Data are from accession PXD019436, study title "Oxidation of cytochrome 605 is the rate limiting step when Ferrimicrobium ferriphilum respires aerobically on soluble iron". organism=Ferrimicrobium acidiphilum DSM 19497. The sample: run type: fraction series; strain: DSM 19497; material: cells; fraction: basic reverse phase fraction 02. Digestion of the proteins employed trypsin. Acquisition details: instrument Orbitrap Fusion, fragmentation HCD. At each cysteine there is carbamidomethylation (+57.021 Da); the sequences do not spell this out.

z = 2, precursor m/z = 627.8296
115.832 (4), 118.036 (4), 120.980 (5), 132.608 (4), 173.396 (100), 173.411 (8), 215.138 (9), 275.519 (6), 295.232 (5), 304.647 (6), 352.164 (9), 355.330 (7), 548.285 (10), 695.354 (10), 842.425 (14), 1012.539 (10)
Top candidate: EIGLFFPEFR, 90%
Formula: C62H87N13O15
Monoisotopic mass: 1253.6445 Da
Matched intensity: 25%
From protein: Nucleoside diphosphate kinase (ndk, A0A0D8FYY3)
Protein positions: 127-136
Measured neutral mass: 1253.645 Da
Order not shown by the fragments: E1-I2, G3-L4, P7-R10
Peaks accounted for:
115.832 4 ?
118.036 4 ?
120.980 5 ?
132.608 4 ?
173.396 100 ?
173.411 8 ?
215.138 9 a2
275.519 6 ?
295.232 5 ?
304.647 6 ?
352.164 9 ?
355.330 7 ?
548.285 10 y4
695.354 10 y5
842.425 14 y6
1012.539 10 y8